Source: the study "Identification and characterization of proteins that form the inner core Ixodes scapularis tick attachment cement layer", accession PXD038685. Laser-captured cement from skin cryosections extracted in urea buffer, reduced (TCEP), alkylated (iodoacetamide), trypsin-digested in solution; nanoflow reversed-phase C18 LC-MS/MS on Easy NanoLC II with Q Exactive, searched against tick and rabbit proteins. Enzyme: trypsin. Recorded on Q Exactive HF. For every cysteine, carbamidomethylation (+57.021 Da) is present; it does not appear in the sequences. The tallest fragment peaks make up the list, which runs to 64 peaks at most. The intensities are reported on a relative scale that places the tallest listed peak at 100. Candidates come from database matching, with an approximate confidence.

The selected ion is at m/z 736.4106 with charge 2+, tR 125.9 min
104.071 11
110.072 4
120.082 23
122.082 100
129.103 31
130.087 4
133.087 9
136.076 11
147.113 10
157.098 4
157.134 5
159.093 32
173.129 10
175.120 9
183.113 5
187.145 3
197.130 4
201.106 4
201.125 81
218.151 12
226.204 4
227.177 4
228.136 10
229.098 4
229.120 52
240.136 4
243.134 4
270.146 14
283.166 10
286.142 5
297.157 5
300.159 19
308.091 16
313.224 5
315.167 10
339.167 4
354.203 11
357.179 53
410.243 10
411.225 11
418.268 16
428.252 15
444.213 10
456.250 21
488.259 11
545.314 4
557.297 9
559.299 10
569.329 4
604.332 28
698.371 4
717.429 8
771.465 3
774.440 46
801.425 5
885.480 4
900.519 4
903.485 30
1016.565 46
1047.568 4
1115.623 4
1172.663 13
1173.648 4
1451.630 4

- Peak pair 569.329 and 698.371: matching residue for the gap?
  The match is glutamate (E): gap 129.042, residue mass 129.043.

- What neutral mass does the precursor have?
  1470.807 Da, found by subtracting 1.00728 from the m/z and multiplying the difference by 2.

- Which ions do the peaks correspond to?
  y1-H2O = 129.103 | y1-NH3 = 130.087 | y1 = 147.113 | int. GV = 157.098 | a2 = 201.125 | y2 = 218.151 | int. AGV = 228.136 | b2 = 229.120 | int. LE = 243.134 | b3 = 300.159 | y3-H2O = 313.224 | b4-H2O = 339.167 | b4 = 357.179 | y4 = 418.268 | a5 = 428.252 | b5 = 456.250 | b6 = 569.329 | y6 = 604.332 | b7 = 698.371 | y8 = 774.440 | y9-H2O = 885.480 | y9 = 903.485 | y10 = 1016.565 | y11 = 1115.623 | y12 = 1172.663

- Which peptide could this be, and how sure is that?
  DLAGVLEGLGESLAK (confidence 99%)